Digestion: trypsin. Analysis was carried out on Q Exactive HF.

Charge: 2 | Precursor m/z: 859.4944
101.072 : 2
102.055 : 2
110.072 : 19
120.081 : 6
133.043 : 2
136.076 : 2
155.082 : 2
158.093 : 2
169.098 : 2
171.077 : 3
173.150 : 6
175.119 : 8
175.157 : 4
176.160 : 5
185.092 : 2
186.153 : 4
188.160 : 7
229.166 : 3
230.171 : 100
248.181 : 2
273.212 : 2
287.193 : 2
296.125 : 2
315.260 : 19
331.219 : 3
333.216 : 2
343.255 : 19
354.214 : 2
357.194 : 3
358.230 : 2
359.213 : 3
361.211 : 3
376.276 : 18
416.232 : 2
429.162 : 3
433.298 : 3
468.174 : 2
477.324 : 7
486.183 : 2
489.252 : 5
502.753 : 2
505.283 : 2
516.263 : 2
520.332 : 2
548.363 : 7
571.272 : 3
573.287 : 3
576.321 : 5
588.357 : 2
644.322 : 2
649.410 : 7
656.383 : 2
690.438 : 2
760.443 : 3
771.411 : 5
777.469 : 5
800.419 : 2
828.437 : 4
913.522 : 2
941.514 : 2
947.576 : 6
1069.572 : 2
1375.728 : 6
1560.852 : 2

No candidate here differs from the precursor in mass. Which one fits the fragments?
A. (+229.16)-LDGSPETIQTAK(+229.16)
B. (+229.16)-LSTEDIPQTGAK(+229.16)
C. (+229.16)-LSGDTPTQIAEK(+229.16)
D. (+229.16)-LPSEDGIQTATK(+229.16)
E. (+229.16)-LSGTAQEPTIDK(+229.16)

D, that is, (+229.16)-LPSEDGIQTATK(+229.16). Matched b and y ions by option: 5 for A, 3 for B, 3 for C, 13 for D and 4 for E.

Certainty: near certain
Fragment annotation: immonium Q (101.072); immonium E (102.055); cleaved tag (230.171); a1+ (315.260); b1+ (343.255); y1+ (376.276); int PSED (429.162); y2+ (477.324); int PSEDG (486.183); y3+ (548.363); y4+ (649.410); b4+ (656.383); y5-NH3+ (760.443); b5+ (771.411); y5+ (777.469); b6+ (828.437); a7+ (913.522); b7+ (941.514); y7+ (947.576); b8+ (1069.572); y11+ (1375.728)